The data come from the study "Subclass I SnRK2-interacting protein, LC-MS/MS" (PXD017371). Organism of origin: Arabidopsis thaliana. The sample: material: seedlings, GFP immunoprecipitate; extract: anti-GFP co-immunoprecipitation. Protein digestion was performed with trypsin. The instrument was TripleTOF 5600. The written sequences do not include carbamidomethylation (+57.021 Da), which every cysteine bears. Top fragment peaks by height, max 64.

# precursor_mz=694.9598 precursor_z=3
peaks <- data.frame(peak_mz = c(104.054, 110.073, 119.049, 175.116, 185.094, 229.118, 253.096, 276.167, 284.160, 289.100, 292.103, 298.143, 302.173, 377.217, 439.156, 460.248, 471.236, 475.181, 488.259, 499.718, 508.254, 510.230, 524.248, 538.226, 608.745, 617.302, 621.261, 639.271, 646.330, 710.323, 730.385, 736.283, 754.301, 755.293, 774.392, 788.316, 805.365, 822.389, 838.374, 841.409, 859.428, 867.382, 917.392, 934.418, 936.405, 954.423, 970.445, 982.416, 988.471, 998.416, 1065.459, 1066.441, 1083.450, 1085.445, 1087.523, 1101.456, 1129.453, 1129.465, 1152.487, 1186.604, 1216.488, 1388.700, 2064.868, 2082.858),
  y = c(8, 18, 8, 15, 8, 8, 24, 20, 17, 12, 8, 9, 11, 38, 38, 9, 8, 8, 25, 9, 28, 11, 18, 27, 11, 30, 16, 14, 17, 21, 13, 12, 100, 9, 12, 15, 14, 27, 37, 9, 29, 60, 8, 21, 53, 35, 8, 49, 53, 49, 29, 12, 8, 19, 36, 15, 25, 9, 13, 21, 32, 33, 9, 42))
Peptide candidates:
1. HDGEVTDLSM[Oxidation]CQWMTTR, 0.75
2. HDGEVTDLSMCQWM[Oxidation]TTR, 0.15
Measured neutral mass: 2081.858 Da
Assignments, taking the likeliest candidate: b7+ (754.30) | b8+ (867.38) | b9-H2O+ (936.41) | y7+ (982.42) | precursor+ (2082.86) | b4+ (439.16) | y3+ (377.22) | b9+ (954.42) | y9+ (1216.49) | y8-CH4SO+ (1065.46) | y4+ (508.25) | y6+ (822.39) | b5+ (538.23) | y8+ (1129.45) | b2+ (253.10) | y2+ (276.17) | Imm-H (110.07) | b6-H2O+ (621.26) | b13++ (788.32) | y1+ (175.12) | b10+ (1101.46) | y6-NH3+ (805.37) | b6+ (639.27) | y9-CH4SO+ (1152.49) | b7-H2O+ (736.28) | y9++ (608.75) | a5+ (510.23) | b3-H2O+ (292.10) | internal EV (229.12) | Imm-M (104.05) | b10-H2O+ (1083.45)